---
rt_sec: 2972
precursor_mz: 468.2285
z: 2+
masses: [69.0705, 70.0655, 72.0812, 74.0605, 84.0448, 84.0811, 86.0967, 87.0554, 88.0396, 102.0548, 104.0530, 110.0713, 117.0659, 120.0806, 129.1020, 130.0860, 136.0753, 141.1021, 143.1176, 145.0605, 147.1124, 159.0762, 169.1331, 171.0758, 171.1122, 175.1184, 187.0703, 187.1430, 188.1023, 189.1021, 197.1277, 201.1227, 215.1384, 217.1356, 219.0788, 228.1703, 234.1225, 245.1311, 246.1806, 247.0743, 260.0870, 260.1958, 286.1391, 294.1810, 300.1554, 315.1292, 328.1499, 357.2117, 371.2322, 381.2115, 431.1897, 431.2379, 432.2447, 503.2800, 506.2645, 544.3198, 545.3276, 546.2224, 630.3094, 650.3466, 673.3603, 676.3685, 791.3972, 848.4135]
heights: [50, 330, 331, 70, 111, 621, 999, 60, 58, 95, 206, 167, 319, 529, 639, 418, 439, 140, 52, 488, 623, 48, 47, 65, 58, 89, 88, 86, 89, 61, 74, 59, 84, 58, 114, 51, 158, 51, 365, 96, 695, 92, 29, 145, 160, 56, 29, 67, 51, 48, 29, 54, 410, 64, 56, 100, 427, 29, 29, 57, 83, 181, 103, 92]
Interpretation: SGDMLGEVK
How sure: 99%
Close rivals: none close
Intensity explained: 70%; Bond coverage: 7 of 8; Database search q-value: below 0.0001; Protein match: Coronin (MEDL_16865, A0A8S3R524); Protein positions: 177-185; Taxon: Mytilus edulis; Observed mass: 934.442 Da; Order not fixed by the main ion series: G6-E7
Identified fragments:
imm V: 72.0812
imm E-H2O: 84.0448
imm K-NH3: 84.0811
imm L/I: 86.0967
imm D: 88.0396
imm E: 102.0548
imm M: 104.0530
a2: 117.0659
y1-H2O: 129.1020
y1-NH3: 130.0860
int(LG-CO): 143.1176
b2: 145.0605
y1: 147.1124
int(GE-CO): 159.0762
int(LG): 171.1122
int(GE): 187.0703
int(ML-CO): 217.1356
int(DM-CO): 219.0788
y2-H2O: 228.1703
int(ML): 245.1311
y2: 246.1806
int(DM): 247.0743
b3: 260.0870
int(GEV): 286.1391
int(LGE): 300.1554
y3-H2O: 357.2117
y4: 432.2447
y5: 545.3276
y6: 676.3685
y7: 791.3972
y8: 848.4135

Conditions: Taxon: Mytilus edulis. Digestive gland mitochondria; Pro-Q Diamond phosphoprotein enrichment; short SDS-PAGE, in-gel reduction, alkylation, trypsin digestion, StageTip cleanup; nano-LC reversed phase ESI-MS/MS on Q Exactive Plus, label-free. Sample details: material: digestive gland mitochondria; extract: phosphoprotein enrichment; treatment: hypoxia-reoxygenation (10 min anoxia, 15 min reoxygenation). Enzymatic digestion was performed using trypsin.